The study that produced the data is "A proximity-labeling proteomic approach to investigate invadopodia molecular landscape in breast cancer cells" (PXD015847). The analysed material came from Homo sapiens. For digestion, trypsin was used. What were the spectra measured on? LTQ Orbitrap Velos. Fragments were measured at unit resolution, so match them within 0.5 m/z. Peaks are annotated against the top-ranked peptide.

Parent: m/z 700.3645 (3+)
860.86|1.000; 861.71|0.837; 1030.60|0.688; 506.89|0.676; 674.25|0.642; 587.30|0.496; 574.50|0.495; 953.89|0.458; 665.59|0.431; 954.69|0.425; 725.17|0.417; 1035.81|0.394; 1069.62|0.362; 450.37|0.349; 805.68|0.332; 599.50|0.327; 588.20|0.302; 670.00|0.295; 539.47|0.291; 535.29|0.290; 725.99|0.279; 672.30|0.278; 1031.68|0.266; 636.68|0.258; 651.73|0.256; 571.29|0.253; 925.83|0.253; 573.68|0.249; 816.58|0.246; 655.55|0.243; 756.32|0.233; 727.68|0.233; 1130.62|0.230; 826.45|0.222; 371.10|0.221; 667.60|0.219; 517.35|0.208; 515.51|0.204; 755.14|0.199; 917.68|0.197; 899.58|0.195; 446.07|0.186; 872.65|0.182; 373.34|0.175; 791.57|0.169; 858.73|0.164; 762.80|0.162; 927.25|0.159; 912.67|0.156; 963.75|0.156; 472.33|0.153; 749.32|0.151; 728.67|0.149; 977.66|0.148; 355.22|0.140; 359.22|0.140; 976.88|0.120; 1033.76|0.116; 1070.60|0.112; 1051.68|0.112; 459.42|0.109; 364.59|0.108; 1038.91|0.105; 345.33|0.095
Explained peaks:
345.33	y_3
459.42	b_8(2+)
506.89	b_9-18(2+)
535.29	y_10(2+)
749.32	b_14(2+)
816.58	b_7
917.68	b_17-18(2+) or b_8
976.88	b_18(2+)
1030.60	b_9
1031.68	b_9 iso1
1069.62	y_10
1070.60	y_10 iso1
Peptide: (cam)-RSSSDLITLPATTPPC(cam)PTK (0.40); alternatively RSSSD(cam)LITLPATTPPC(cam)PTK (0.05); alternatively something unlisted (0.55)